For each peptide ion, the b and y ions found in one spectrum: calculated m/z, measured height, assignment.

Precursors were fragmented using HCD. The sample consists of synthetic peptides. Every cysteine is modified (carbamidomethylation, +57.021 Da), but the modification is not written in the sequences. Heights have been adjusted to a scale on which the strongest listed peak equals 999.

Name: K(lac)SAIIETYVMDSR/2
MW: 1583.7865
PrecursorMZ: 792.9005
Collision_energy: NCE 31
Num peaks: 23
175.119 141 y1
262.151 429 y2
288.155 290 b2
359.193 999 b3
377.178 77 y3
472.277 234 b4
508.218 76 y4
557.266 7 y9++
585.361 31 b5
607.287 96 y5
662.329 9 b11++
705.845 6 b12++
714.403 8 b6
770.350 98 y6
815.451 14 b7
871.398 265 y7
978.514 28 b8
1000.440 660 y8
1113.525 737 y9
1208.623 18 b10
1226.609 221 y10
1297.646 233 y11
1384.678 110 y12

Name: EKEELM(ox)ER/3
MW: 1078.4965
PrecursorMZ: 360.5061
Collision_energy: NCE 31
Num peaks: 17
175.119 480 y1
226.102 94 y3++
258.145 85 b2
258.619 11 b4++
282.644 92 y4++
304.162 943 y2
315.161 115 b5++
411.687 4 y6++
451.197 999 y3
453.200 74 b7++
475.734 42 y7++
516.230 87 b4
564.281 66 y4
629.314 31 b5
693.324 26 y5
776.349 2 b6
822.366 15 y6

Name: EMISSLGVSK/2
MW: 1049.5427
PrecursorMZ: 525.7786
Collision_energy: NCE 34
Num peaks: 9
147.113 395 y1
234.145 415 y2
261.090 259 b2
333.213 103 y3
390.235 261 y4
503.319 150 y5
590.351 279 y6
677.383 999 y7
790.467 339 y8